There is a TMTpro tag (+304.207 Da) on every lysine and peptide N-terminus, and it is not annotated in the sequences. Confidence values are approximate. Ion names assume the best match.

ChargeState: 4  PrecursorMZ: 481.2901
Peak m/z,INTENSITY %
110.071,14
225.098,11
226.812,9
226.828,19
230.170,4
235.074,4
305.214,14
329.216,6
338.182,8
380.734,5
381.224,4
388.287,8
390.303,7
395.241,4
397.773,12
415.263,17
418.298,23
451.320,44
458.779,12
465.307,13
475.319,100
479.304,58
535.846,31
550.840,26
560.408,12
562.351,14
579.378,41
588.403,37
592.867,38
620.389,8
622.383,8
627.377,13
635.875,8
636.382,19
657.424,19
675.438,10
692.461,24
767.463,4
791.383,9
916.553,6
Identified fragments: 110.071 Imm-H | 225.098 int(SH) | 235.074 int(SM(ox)) | 305.214 intact tag | 338.182 int(LSH) | 390.303 a1 | 415.263 y4^2+ | 418.298 b1 | 451.320 y1 | 458.779 y5^2+ | 475.319 b2 | 550.840 y7^2+ | 560.408 a3 | 562.351 y2-NH3 | 579.378 y2 | 588.403 b3 | 657.424 b4-H2O | 675.438 b4 | 692.461 y3 | 916.553 y5
Possible peptides:
1. LGLSM(ox)ALSHLQK (99%)
Elemental formula: C73[13C]14H150N18[15N]4O23S | Calculated mass: 1921.1316 Da | Explained intensity: 61% | From protein: Large ribosomal subunit protein uL4 (rplD, P61061) | Protein positions: 108-119 | Species: Bdellovibrio bacteriovorus | Neutral mass: 1921.131 Da

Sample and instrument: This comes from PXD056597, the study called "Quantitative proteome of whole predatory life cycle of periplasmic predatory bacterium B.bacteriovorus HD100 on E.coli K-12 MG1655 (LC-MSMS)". This sample is of Bdellovibrio bacteriovorus HD100 origin. Recorded for this sample: strain: HD100 and K-12 MG1655; material: cell pellet; genotype: wild type; medium: Ca/HEPES buffer. Proteins were cut into peptides with trypsin. Instrument used: Orbitrap Fusion Lumos.